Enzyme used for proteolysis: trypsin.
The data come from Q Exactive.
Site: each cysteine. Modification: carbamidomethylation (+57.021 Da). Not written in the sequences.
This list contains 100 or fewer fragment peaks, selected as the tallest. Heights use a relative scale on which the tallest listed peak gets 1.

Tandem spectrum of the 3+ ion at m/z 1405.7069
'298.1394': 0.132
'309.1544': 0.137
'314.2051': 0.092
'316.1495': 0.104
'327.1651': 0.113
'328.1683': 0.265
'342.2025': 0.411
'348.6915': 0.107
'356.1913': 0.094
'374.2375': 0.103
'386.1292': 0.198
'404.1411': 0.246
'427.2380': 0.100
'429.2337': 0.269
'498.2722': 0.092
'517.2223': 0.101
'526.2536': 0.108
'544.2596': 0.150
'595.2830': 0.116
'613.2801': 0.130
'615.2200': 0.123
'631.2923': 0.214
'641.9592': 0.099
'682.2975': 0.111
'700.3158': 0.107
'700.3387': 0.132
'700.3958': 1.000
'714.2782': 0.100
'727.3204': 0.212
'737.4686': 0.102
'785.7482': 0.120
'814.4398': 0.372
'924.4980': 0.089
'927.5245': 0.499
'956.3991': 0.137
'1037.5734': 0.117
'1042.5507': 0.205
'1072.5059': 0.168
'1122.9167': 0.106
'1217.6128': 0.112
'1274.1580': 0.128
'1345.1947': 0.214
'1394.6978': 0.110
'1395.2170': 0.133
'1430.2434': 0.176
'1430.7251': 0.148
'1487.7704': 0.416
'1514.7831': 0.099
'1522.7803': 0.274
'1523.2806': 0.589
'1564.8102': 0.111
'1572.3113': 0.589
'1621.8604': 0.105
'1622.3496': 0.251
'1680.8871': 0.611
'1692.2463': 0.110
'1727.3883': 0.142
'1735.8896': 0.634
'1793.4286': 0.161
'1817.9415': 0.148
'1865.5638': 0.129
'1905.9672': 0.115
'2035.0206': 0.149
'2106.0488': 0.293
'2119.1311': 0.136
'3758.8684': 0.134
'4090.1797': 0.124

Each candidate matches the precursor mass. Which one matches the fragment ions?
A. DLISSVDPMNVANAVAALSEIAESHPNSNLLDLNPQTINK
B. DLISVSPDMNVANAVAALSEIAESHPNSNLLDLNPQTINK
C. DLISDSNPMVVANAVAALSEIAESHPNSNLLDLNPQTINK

Select C (DLISDSNPMVVANAVAALSEIAESHPNSNLLDLNPQTINK).

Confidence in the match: confident
Annotated peaks: 298.1394 ISD-H2O internal, 309.1544 PQT-H2O internal, 314.2051 a3, 316.1495 ISD internal, 327.1651 PQT internal, 328.1683 PMV internal, 342.2025 b3, 356.1913 VANA internal, 374.2375 y3, 404.1411 SDSN internal, 427.2380 PMVV internal, 429.2337 b4, 498.2722 PMVVA internal, 526.2536 b5-H2O, 544.2596 b5, 613.2801 b6-H2O, 631.2923 b6, 700.3958 y6, 727.3204 b7-H2O, 814.4398 y7, 927.5245 y8, 956.3991 b9-NH3, 1042.5507 y9, 1072.5059 b10, 1217.6128 y22++, 1274.1580 y23++, 1345.1947 y25++, 1430.2434 y27++, 1522.7803 y29++, 1523.2806 y29++ M+1, 1572.3113 y30++, 1621.8604 y31++, 1622.3496 y31++ M+1, 1680.8871 y15, 1727.3883 y33-NH3++, 1735.8896 y33++, 1817.9415 y16, 2035.0206 b39++